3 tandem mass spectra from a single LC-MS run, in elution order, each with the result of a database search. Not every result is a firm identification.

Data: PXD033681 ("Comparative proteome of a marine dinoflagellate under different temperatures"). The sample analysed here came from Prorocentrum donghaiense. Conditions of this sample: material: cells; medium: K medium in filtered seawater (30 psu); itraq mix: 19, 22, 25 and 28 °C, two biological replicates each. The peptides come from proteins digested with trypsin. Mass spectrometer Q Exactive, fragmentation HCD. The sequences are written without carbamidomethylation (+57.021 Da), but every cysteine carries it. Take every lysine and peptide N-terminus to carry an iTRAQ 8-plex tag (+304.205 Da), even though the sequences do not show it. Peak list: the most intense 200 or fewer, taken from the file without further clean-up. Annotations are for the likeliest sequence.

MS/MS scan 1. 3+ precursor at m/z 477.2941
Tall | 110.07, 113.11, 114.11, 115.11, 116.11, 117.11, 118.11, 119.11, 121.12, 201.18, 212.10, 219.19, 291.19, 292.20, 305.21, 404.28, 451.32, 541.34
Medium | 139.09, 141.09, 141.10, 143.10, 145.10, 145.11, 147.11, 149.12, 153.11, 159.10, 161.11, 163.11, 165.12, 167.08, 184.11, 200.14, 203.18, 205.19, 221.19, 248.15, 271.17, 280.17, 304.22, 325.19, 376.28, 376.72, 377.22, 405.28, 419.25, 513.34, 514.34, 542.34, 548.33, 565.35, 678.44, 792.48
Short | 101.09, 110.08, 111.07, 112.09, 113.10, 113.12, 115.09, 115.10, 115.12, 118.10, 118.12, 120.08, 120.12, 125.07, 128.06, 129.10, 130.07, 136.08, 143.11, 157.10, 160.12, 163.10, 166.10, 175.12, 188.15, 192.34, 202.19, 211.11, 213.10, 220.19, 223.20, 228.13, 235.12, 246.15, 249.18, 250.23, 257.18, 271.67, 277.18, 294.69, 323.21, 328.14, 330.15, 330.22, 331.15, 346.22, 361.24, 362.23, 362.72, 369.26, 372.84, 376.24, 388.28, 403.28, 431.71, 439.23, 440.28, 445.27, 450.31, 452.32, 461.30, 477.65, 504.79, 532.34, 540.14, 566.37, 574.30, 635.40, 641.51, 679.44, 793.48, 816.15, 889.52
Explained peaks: 451.32 -> y1 +K | 565.35 -> y2 +N | 678.44 -> y3 +L | 792.48 -> y4 +N | 889.52 -> y5 +P | 445.27 -> y5^2+ | 404.28 -> b1 +V | 541.34 -> b2 +H | 271.17 -> b2^2+ | 376.72 -> b4^2+ +PN | 548.33 -> y2-NH3 | 376.28 -> a1 | 513.34 -> a2 | 325.19 -> internal PNL | 110.07 -> Imm-H | 305.21 -> intact tag | 113.11 -> reporter ion | 113.12 -> reporter ion | 114.11 -> reporter ion | 115.11 -> reporter ion | 115.12 -> reporter ion | 116.11 -> reporter ion | 117.11 -> reporter ion | 118.10 -> reporter ion | 118.11 -> reporter ion | 118.12 -> reporter ion | 119.11 -> reporter ion | 120.12 -> reporter ion | 121.12 -> reporter ion | 111.07 -> Imm-H M+1 | 271.67 -> b2^2+ M+1 | 377.22 -> b4^2+ M+1 | 405.28 -> b1 M+1 | 452.32 -> y1 M+1 | 514.34 -> a2 M+1 | 542.34 -> b2 M+1 | 679.44 -> y3 M+1 | 793.48 -> y4 M+1
Leading candidate: VHPNLNK (confidence 0.99)
Precursor mass error: -4.0 ppm; Explained intensity: 62%; Cleavages seen: 6 of 6

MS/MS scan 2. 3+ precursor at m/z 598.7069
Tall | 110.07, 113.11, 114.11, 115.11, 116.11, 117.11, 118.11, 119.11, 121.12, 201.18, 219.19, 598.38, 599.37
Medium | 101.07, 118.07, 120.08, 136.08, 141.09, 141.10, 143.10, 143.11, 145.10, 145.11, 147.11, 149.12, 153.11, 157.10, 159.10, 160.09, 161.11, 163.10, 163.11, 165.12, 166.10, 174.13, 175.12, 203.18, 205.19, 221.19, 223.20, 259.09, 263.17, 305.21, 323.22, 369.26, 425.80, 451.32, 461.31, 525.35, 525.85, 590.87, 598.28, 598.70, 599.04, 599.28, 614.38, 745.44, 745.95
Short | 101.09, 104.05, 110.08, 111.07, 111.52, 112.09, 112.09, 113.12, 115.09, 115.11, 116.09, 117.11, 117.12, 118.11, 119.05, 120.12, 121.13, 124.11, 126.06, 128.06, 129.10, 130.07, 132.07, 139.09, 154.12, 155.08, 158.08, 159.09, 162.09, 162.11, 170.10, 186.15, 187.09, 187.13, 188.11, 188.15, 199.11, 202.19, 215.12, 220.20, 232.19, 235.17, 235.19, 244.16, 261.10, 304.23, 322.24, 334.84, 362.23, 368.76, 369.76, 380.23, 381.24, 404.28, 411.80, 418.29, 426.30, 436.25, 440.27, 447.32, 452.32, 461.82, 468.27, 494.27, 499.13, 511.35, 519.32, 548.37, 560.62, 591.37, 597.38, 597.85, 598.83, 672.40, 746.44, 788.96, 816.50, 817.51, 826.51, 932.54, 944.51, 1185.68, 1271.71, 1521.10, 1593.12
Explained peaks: 451.32 -> y1 +K | 614.38 -> y2 +Y | 944.51 -> y5 +AQM | 369.26 -> b1^2+ +K | 425.80 -> b2^2+ +L | 461.31 -> b3^2+ +A | 525.35 -> b4^2+ +Q | 590.87 -> b5^2+ +M | 672.40 -> b6^2+ +Y | 598.70 -> precursor^3+ | 101.07 -> Imm-Q | 104.05 -> Imm-M | 136.08 -> Imm-Y | 305.21 -> intact tag | 113.11 -> reporter ion | 113.12 -> reporter ion | 114.11 -> reporter ion | 115.11 -> reporter ion | 115.11 -> reporter ion | 116.11 -> reporter ion | 117.11 -> reporter ion | 117.11 -> reporter ion | 118.11 -> reporter ion | 118.11 -> reporter ion | 119.11 -> reporter ion | 120.12 -> reporter ion | 121.12 -> reporter ion | 369.76 -> b1^2+ M+1 | 426.30 -> b2^2+ M+1 | 452.32 -> y1 M+1 | 461.82 -> b3^2+ M+1 | 525.85 -> b4^2+ M+1 | 591.37 -> b5^2+ M+1
Leading candidate: KLAQMYK (confidence 0.98)
Precursor mass error: -0.7 ppm; Explained intensity: 54%; Cleavages seen: 6 of 6

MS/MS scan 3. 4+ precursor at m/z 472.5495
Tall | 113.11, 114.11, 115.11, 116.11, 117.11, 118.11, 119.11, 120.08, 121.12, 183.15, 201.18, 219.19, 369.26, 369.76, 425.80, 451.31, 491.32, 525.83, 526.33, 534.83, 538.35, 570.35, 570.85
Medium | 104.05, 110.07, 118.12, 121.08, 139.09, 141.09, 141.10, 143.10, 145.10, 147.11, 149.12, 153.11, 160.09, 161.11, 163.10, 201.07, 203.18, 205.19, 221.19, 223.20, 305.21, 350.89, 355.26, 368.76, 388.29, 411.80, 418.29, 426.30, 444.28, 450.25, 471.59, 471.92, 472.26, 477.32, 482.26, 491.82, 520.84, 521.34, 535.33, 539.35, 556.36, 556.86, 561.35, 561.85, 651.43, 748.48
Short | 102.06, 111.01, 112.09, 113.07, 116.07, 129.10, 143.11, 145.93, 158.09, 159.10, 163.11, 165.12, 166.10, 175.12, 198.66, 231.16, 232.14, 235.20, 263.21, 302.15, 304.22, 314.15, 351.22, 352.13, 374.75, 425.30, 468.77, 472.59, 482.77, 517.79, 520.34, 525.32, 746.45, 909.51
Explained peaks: 451.31 -> y1 +K | 538.35 -> y2 +S | 651.43 -> y3 +L | 748.48 -> y4 +P | 374.75 -> y4^2+ | 369.26 -> b1^2+ +K | 425.80 -> b2^2+ +L | 491.32 -> b3^2+ +M | 534.83 -> b4^2+ +S | 570.35 -> b5^2+ +A | 520.34 -> y2-H2O | 525.83 -> b4-H2O^2+ | 561.35 -> b5-H2O^2+ | 104.05 -> Imm-M | 305.21 -> intact tag | 113.11 -> reporter ion | 114.11 -> reporter ion | 115.11 -> reporter ion | 116.11 -> reporter ion | 117.11 -> reporter ion | 118.11 -> reporter ion | 118.12 -> reporter ion | 119.11 -> reporter ion | 121.12 -> reporter ion | 369.76 -> b1^2+ M+1 | 426.30 -> b2^2+ M+1 | 491.82 -> b3^2+ M+1 | 526.33 -> b4-H2O^2+ M+1 | 535.33 -> b4^2+ M+1 | 539.35 -> y2 M+1 | 561.85 -> b5-H2O^2+ M+1 | 570.85 -> b5^2+ M+1
Leading candidate: KLMSAPLSK (confidence 0.50); alternatively KIMSAPLSK (confidence 0.50)
I/L variants: identical fragment masses.